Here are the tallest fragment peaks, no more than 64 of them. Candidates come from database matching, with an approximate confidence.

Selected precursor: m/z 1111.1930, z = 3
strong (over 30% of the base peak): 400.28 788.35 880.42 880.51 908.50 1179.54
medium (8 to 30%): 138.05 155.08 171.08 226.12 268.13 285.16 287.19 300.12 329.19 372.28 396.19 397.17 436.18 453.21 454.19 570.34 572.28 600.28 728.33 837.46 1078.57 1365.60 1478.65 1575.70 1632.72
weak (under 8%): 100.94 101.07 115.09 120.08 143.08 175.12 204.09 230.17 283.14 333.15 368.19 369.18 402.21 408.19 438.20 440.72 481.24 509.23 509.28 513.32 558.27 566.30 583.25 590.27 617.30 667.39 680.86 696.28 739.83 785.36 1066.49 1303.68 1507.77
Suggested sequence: (+229.16)-GLP(+15.99)GPP(+15.99)GAP(+15.99)GPQGFQGPP(+15.99)GEP(+15.99)GEP(+15.99)GGSGPM(+15.99)GPR, 30% / something unlisted, 70%
Measured neutral mass: 3330.557 Da
Interpreted peaks: 101.07 (imm(Q)), 120.08 (imm(F)), 175.12 (y1), 230.17 (intact tag), 268.13 (internal-P(+15.99)GP), 283.14 (internal-GPQ), 287.19 (b1), 300.12 (internal-P(+15.99)GE), 329.19 (y3), 333.15 (internal-QGF), 372.28 (a2), 396.19 (internal-P(+15.99)GPQ), 397.17 (internal-PP(+15.99)GE), 400.28 (b2), 438.20 (internal-P(+15.99)GPP(+15.99)G), 453.21 (internal-P(+15.99)GPQG), 509.23 (internal-P(+15.99)GPP(+15.99)GA), 509.28 (y5-64), 513.32 (b3), 558.27 (internal-PQGFQ), 566.30 (y6-64), 570.34 (b4), 600.28 (internal-P(+15.99)GPQGF), 667.39 (b5), 837.46 (b7), 880.42 (y10-64), 880.51 (a8), 908.50 (b8), 1066.49 (y12-64), 1078.57 (b10), 1179.54 (y13-64), 1303.68 (b12), 1365.60 (y15-64), 1478.65 (y16-64), 1507.77 (b14), 1575.70 (y17-64), 1632.72 (y18-64)

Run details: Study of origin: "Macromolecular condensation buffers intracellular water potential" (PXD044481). Source organism: Mus musculus. Lysis in urea, Lys-C/trypsin digestion, TMT10plex labelling, pooled, basic pH reverse-phase fractionation into 18 fractions, nanoLC-MS/MS on Q Exactive Plus, data-dependent acquisition. Experimental condition: material: primary lung fibroblasts; tmt channels: control, hypoosmotic, hyperosmotic, low temperature, high temperature (duplicates) mixed in one run. Protease for the digest: trypsin. Which fragmentation method? HCD.